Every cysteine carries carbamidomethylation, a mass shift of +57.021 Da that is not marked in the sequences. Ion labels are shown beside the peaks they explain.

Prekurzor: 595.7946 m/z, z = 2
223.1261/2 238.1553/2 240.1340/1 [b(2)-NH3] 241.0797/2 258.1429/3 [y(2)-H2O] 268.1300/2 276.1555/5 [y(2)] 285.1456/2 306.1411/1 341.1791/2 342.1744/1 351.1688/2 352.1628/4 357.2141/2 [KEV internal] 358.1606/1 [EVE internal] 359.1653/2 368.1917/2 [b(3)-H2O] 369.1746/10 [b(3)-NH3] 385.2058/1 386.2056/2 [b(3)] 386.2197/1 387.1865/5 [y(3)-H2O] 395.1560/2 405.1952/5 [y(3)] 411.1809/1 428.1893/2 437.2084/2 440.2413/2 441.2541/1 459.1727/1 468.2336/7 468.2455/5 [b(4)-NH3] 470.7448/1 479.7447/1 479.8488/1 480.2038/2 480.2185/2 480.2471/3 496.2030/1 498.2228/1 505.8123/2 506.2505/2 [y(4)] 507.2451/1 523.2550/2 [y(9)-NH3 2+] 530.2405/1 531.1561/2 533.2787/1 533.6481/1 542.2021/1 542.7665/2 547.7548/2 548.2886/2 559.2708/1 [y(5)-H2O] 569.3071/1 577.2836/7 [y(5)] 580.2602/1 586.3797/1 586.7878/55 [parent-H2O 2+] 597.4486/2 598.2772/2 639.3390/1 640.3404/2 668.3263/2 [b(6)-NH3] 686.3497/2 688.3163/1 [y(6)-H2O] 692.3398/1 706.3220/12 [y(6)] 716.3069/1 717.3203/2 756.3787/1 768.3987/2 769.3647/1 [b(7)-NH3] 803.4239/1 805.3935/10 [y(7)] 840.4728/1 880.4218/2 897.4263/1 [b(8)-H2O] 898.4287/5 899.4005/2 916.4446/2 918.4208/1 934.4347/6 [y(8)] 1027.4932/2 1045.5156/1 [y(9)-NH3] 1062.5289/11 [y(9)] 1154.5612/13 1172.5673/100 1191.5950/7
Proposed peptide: QKEVEATEQ[+0.9840]K (confidence 99%)
Molecular formula: C49H83N13O21
Error: -6.7 ppm
Intensity explained: 41%
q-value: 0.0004
Source protein: OmpH-like outer membrane protein (CCNA_01991, A0A0H3C992)
Protein positions: 126-135
Organism: Caulobacter vibrioides
Neutral mass: 1189.575 Da
Order not shown by the fragments: Q9-K10

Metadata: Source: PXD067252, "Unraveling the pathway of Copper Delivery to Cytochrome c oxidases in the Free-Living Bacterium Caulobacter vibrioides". Sample organism: Caulobacter vibrioides NA1000. The sample: strain: NA1000; material: whole cells. For digestion, trypsin was used. Instrument for these spectra: timsTOF Pro.